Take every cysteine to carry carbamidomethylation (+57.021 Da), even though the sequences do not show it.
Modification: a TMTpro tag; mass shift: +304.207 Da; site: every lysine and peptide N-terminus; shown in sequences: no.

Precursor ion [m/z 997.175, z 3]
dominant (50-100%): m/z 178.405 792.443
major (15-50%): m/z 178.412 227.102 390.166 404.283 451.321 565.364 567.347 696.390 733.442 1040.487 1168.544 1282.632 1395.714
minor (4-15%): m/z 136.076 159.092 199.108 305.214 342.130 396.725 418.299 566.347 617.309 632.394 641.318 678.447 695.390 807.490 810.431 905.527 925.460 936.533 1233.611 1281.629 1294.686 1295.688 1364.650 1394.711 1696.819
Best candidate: VYENDDQLLWDPEYLPEDK [secure]
Calculated monoisotopic mass: 2988.4890 Da | Matched intensity: 68% | Bond coverage: 15 of 18 | Protein's organism: Homo sapiens | Neutral mass: 2988.503 Da | Residues the ladder does not order: W10-D11, P12-Y14
Peak identities: 136.076 [Imm-Y], 159.092 [Imm-W], 199.108 [PE-CO internal], 227.102 [PE internal], 305.214 [tag ion], 342.130 [DPE internal], 390.166 [PEY internal], 396.725 [y4++], 404.283 [b1], 451.321 [y1], 566.347 [y2], 567.347 [b2], 695.390 [y3], 696.390 [b3], 792.443 [y4], 810.431 [b4], 905.527 [y5], 925.460 [b5], 1040.487 [b6], 1168.544 [b7], 1281.629 [b8], 1282.632 [b8 M+1], 1294.686 [y8], 1295.688 [y8 M+1], 1394.711 [b9], 1395.714 [b9 M+1]
Probable co-eluting peptide: IVDTPCNEMNTDTFLEEINK (3+), giving 565.364 [y2], 632.394 [b3], 678.447 [y3], 733.442 [b4], 807.490 [y4], 936.533 [y5], 1233.611 [b8], 1364.650 [b9]

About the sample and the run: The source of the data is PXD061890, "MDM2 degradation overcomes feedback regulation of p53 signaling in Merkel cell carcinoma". The sample is from Homo sapiens. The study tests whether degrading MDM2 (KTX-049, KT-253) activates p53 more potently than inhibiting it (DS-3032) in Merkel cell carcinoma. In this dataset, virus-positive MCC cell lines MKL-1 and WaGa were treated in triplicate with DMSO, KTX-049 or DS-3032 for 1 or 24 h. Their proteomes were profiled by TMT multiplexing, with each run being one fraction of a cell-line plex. Protease used: trypsin. The instrument in this experiment was Orbitrap Fusion Lumos; ions were fragmented by HCD.